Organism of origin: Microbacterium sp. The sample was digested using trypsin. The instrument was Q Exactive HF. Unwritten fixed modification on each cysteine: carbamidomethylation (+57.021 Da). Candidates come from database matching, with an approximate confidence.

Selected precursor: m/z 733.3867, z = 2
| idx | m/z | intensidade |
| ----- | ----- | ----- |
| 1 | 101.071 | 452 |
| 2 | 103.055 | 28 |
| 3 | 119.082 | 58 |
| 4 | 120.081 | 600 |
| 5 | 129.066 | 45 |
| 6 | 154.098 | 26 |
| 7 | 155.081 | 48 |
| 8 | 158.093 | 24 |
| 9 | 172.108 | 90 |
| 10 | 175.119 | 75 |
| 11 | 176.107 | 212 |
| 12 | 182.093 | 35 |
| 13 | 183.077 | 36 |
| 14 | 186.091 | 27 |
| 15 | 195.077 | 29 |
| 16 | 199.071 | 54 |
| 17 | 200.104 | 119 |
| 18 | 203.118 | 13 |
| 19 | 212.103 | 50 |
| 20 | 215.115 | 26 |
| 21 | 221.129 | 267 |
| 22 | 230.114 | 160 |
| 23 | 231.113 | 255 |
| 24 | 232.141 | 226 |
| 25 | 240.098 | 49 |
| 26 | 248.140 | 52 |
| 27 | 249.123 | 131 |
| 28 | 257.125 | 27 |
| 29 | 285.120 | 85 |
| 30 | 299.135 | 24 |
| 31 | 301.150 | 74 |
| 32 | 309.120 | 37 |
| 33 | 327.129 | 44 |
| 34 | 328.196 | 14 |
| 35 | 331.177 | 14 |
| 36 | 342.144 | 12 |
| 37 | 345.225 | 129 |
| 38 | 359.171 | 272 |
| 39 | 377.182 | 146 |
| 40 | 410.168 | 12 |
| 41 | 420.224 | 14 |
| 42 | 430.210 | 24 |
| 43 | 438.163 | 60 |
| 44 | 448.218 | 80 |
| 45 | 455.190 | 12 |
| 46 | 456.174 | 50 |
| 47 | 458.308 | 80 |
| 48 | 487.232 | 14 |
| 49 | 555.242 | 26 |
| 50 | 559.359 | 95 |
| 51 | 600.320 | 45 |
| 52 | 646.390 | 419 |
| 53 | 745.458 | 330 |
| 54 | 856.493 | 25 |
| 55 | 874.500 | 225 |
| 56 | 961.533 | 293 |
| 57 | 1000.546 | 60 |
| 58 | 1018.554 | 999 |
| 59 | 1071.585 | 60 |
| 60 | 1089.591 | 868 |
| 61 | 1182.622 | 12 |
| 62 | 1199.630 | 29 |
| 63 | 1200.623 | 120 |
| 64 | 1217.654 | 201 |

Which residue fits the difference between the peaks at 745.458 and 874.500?
The separation is 129.042, consistent with glutamate (E) at residue mass 129.043.

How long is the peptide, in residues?
14 residues long.

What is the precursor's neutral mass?
Using (m/z − 1.00728) × 2, the mass is 1464.759 Da.

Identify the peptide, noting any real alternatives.
FTQAGSEVSTLLGR (99%)

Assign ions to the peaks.
101.071 (Q immonium), 120.081 (F immonium), 129.066 (internal-AG), 158.093 (y1-NH3), 172.108 (internal-QA-CO), 175.119 (y1), 200.104 (internal-QA), 212.103 (internal-TQ-H2O), 215.115 (y2-NH3), 221.129 (a2), 230.114 (internal-TQ), 231.113 (b2-H2O), 232.141 (y2), 249.123 (b2), 257.125 (internal-QAG), 301.150 (internal-TQA), 328.196 (y3-NH3), 345.225 (y3), 359.171 (b3-H2O), 377.182 (b3), 420.224 (a4), 430.210 (b4-H2O), 448.218 (b4), 458.308 (y4), 487.232 (b5-H2O), 559.359 (y5), 600.320 (y12-H2O++), 646.390 (y6), 745.458 (y7), 856.493 (y8-H2O), 874.500 (y8), 961.533 (y9), 1000.546 (y10-H2O), 1018.554 (y10), 1071.585 (y11-H2O), 1089.591 (y11), 1199.630 (y12-H2O), 1200.623 (y12-NH3), 1217.654 (y12)

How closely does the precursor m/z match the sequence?
Computed m/z 733.3859, giving +1.1 ppm error.

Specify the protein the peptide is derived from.
ATP synthase subunit beta (atpD, A0A4Y3QHD2, Microbacterium testaceum), residues 265 to 278 (other genes whose proteins hold it: 1).

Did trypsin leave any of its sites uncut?
Zero.